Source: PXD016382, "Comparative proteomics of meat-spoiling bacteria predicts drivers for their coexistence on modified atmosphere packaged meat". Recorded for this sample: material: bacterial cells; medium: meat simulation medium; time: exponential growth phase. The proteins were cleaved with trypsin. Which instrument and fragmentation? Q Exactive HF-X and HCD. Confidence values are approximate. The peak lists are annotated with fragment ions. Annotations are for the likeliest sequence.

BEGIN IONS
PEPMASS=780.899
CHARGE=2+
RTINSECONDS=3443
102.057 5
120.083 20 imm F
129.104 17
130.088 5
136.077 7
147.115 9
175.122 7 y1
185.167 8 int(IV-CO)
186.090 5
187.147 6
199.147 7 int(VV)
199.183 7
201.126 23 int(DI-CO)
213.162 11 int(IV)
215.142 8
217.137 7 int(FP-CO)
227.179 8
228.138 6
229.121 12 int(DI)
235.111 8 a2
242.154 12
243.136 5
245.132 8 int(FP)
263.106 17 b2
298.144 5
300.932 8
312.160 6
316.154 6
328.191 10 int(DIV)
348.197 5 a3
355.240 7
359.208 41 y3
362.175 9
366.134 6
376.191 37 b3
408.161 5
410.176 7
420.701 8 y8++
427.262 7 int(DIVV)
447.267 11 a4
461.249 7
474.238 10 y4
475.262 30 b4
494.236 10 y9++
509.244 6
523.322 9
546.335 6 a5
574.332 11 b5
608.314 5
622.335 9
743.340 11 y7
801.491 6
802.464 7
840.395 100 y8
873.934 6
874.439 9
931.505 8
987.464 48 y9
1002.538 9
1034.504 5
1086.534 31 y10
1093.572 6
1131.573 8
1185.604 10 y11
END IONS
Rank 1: FDIVVFPGPDDPSR
Assignment confidence: secure
Also possible: none
PTMs: none
Share of listed intensity explained: 67%
Bonds covered: 9 of 13
Protein's organism: Carnobacterium maltaromaticum
Precursor neutral mass: 1559.783 Da